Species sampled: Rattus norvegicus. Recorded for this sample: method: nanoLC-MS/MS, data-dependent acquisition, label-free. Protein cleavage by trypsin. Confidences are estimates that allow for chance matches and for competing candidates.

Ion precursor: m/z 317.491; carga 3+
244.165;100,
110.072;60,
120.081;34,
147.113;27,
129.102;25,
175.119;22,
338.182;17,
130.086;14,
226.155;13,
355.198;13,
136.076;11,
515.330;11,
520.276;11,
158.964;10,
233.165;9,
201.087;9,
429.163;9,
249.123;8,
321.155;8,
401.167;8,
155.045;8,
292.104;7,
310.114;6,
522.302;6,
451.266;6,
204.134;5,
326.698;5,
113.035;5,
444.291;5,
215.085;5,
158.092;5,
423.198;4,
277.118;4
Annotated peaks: 175.119 = y1 +R, 338.182 = y2 +Y, 451.266 = y3 +L, 522.302 = y4 +A, 155.045 = b2 +GN(-17.03), 292.104 = b3 +H, 429.163 = b4 +H, 215.085 = b4++, 158.092 = y1-NH3, 321.155 = y2-NH3, 401.167 = a4, 110.072 = imm. H, 136.076 = imm. Y
Proposed peptide: GN(-17.03)HHALYR
Match probability: 0.70
Observed mass: 949.451 Da